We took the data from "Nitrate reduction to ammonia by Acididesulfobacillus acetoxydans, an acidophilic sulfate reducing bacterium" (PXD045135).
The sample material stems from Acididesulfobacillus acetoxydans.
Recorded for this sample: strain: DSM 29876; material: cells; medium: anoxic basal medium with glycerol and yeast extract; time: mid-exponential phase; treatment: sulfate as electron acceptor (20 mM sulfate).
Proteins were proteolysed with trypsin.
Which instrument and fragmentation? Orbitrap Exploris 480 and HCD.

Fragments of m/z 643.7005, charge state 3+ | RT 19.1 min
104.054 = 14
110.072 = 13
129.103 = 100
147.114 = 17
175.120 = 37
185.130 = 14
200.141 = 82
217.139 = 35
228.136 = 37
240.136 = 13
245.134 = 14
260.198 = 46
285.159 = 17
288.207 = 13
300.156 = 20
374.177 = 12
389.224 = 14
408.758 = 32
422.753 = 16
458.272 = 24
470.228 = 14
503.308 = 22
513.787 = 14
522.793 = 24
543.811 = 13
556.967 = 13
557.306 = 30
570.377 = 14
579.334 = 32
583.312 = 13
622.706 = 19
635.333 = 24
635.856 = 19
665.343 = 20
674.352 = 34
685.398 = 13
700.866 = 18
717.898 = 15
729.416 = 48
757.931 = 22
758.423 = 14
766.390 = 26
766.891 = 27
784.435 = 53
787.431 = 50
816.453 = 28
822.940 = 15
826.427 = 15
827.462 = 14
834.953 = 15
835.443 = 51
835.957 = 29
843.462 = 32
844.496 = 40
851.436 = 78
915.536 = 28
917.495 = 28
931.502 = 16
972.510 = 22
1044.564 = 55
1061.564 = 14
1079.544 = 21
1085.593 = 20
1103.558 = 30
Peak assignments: 147.114 y1 +K, 260.198 y2 +L, 729.416 y6, 843.462 y7 +N, 972.510 y8 +E, 1085.593 y9 +I, 827.462 y14++, 389.224 b3 +M[+15.9949]KI, 844.496 b7, 422.753 b7++, 543.811 b9++ +IE, 835.443 b14++, 129.103 y1-H2O, 826.427 y7-NH3, 470.228 int(PEKD), 583.312 int(PEKDL), 104.054 Imm-M
Best hit: M[+15.9949]KIKDVIIENPEKDLK (0.99)
Chemical formula: C85H149N21O27S
Monoisotopic mass: 1928.0652 Da
Share of listed intensity explained: 29%
Taxon: Acididesulfobacillus acetoxydans
Neutral mass: 1928.080 Da
Order taken from the database: M1-K2, K4-I7, P11-D14